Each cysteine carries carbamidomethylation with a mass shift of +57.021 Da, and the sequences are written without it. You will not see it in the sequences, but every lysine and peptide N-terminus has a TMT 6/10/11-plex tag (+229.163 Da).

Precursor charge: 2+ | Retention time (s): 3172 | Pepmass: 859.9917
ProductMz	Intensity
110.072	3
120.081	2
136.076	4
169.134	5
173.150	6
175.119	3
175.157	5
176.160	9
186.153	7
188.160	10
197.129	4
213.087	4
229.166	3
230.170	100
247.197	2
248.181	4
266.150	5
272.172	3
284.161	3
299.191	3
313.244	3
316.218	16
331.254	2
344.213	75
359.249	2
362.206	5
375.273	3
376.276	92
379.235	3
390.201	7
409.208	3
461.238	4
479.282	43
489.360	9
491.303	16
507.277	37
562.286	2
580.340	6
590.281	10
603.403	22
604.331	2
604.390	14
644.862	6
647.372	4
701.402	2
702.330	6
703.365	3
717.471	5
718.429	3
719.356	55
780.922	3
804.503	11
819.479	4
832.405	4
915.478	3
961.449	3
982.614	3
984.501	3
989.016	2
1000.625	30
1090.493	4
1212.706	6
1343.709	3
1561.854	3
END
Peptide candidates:
1. NYPDPVSIIDK | 99%
Molecular formula: C73[13C]8H129N15[15N]2O23
Theoretical neutral mass: 1717.9656 Da
Precursor error: +1.9 ppm
Matched intensity: 76%
Bond coverage: 9 of 10
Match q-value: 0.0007
Protein: Isoleucine--tRNA ligase, cytoplasmic (Iars1, Q8BU30)
Protein positions: 607-617
Neutral mass: 1717.969 Da
Stretches of unproven order: P5-V6
Assignments:
- y1+, 376.276
- y2+, 491.303
- y3+, 604.390
- y4+, 717.471
- y5+, 804.503
- y7+, 1000.625
- y9+, 1212.706
- b1+, 344.213
- b2+, 507.277
- b3+, 604.331
- b4+, 719.356
- b6+, 915.478
- b10+, 1343.709
- y1-NH3+, 359.249
- y7-H2O+, 982.614
- b4-NH3+, 702.330
- b7-H2O+, 984.501
- a1+, 316.218
- a2+, 479.282
- internal PV-CO, 169.134
- internal PV, 197.129
- internal PD, 213.087
- internal PVS-H2O, 266.150
- internal PVS, 284.161
- internal PDPV, 409.208
- immonium Y, 136.076
- tag ion, 230.170

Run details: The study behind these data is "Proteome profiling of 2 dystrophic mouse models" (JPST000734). Organism of origin: Mus musculus. Sample conditions: strain: C57BL/6 background; material: tibialis anterior muscle; health: mixed: healthy and Duchenne muscular dystrophy models; time: 16 weeks of age; multiplexed genotypes: wild type, mdx, mdx52 (3 mice each); fraction: IEF fraction 30. Enzyme used for proteolysis: trypsin. Fragmentation was carried out by HCD, with Q Exactive as the instrument.